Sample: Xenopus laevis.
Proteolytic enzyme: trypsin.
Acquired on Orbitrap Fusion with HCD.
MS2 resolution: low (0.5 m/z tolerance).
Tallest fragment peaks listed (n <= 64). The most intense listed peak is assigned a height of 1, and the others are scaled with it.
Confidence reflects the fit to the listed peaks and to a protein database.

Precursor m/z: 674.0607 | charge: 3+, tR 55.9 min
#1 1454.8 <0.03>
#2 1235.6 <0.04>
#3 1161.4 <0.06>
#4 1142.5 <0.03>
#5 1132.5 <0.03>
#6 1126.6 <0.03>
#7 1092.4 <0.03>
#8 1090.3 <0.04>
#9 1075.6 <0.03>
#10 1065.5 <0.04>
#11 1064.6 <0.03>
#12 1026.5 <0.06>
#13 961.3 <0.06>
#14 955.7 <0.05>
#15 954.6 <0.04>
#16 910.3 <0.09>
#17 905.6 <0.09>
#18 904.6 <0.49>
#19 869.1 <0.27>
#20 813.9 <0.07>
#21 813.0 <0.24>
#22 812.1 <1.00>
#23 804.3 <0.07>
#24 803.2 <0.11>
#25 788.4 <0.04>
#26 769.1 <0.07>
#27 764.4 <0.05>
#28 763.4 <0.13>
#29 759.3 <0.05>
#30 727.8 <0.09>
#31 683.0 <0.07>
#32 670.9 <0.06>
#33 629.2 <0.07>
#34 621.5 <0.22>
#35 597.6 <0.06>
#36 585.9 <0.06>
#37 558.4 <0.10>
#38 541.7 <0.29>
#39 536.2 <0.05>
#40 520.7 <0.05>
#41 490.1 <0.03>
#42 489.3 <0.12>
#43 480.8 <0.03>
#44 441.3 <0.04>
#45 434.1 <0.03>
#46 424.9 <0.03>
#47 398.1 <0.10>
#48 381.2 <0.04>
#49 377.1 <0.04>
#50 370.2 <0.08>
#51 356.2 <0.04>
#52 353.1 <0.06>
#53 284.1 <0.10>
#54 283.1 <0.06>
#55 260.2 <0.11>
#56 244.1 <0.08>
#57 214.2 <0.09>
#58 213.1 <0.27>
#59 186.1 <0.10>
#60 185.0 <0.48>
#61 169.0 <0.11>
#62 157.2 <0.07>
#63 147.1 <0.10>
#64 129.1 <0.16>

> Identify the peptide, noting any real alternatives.
VLANPANSQVARVAAGLQIK (0.99)

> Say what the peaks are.
129.1 (y1-H2O) | 147.1 (y1) | 185.0 (a2) | 213.1 (b2) | 260.2 (y2) | 284.1 (b3) | 370.2 (y3-H2O or a4) | 381.2 (b4-NH3) | 398.1 (b4) | 541.7 (y16+++) | 558.4 (y5) | 629.2 (y6) | 670.9 (y13++) | 727.8 (y14++) | 763.4 (y15++) | 812.1 (y16++) | 869.1 (y17++) | 904.6 (y18++) | 955.7 (y9) | 961.3 (y19++) | 1026.5 (y10) | 1065.5 (b11) | 1454.8 (y14)

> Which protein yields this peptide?
Importin subunit beta (kpnb1, P52297), residues 43 to 62; number of other genes with the same peptide: 4.

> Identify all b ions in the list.
b2, b3, b4 and b11.

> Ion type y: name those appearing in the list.
y1, y2, y5, y6, y9, y10, y13, y14, y15, y16, y17, y18 and y19.

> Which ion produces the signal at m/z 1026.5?
m/z 1026.5: y10, the last 10 residues (ARVAAGLQIK), charge 1+.